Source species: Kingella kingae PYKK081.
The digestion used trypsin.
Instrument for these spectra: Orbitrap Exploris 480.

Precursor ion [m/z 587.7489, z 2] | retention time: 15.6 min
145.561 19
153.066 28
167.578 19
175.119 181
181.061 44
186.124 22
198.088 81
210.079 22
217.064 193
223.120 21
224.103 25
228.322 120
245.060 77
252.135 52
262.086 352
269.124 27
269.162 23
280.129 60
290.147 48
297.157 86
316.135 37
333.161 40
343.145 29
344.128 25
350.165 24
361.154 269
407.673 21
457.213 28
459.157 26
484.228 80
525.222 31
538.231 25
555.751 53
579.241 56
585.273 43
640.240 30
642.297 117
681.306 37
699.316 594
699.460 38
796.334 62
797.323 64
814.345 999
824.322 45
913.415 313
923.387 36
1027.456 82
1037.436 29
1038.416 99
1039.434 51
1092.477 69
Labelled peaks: [(175.12, "y(1)"), (290.15, "y(2)"), (484.23, "y(4)"), (585.27, "y(5)"), (642.30, "y(6)"), (699.32, "y(7)"), (350.17, "y(7)^2"), (814.35, "y(8)"), (407.67, "y(8)^2"), (913.42, "y(9)"), (457.21, "y(9)^2"), (1027.46, "y(10)"), (262.09, "b(2)"), (361.15, "b(3)"), (681.31, "y(7)-18"), (796.33, "y(8)-18"), (797.32, "y(8)-17"), (198.09, "b(2)-64"), (245.06, "b(2)-17"), (297.16, "b(3)-64"), (343.15, "b(3)-18"), (344.13, "b(3)-17"), (459.16, "b(4)-17"), (333.16, "a(3)"), (555.75, "parent-64^2"), (579.24, "parent-17^2")]
Ranked matches:
1. M[Oxidation]NVDGGTGHDR, probability 0.80
2. M[Oxidation]NVDGSAGHDR, probability 0.20